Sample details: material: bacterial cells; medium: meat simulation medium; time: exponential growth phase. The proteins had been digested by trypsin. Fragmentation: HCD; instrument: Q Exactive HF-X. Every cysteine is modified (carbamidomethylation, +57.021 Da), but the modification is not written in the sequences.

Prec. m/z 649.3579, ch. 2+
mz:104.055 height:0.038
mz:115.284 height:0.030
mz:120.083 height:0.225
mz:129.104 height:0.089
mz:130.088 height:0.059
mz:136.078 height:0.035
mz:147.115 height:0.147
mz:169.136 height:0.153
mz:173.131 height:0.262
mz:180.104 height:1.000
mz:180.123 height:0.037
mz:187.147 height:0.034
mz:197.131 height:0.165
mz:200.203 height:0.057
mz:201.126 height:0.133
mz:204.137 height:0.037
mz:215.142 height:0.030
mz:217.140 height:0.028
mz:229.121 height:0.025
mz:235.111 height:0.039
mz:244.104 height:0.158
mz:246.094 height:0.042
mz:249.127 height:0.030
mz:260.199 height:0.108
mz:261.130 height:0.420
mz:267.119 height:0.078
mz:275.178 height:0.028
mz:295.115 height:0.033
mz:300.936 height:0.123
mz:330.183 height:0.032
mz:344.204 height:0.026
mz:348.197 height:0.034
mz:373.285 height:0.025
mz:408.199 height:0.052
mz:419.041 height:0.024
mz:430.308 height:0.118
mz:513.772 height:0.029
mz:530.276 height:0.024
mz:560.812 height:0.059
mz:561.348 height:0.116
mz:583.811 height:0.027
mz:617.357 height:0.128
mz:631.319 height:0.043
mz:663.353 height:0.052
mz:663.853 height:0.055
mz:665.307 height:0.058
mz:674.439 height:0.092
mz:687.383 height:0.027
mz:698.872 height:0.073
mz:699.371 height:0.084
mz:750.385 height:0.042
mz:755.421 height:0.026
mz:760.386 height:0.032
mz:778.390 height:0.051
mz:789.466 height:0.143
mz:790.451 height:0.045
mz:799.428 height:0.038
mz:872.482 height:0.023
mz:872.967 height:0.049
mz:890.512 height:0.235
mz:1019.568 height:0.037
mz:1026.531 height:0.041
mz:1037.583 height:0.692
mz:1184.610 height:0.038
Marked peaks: 147.115 y1, 260.199 y2, 373.285 y3, 430.308 y4, 561.348 y5, 674.439 y6, 789.466 y7, 890.512 y8, 1037.583 y9, 1184.610 y10, 261.130 b2, 408.199 b3, 129.104 y1-H2O, 130.088 y1-NH3, 1019.568 y9-H2O, 583.811 y10-H2O++, 197.131 b2-CH4SO, 344.204 b3-CH4SO, 617.357 precursor-CH4SO++, 201.126 internal DI-CO, 229.121 internal DI, 249.127 internal FT, 267.119 internal M(ox)F-CO, 295.115 internal M(ox)F, 104.055 immonium M, 120.083 immonium F
Peptide call: LM(ox)FTDIMGIIK, 99%
Mods: oxidation on M2; Monoisotopic mass: 1296.6822 Da; Error: +14.7 ppm; Share of listed intensity explained: 52%; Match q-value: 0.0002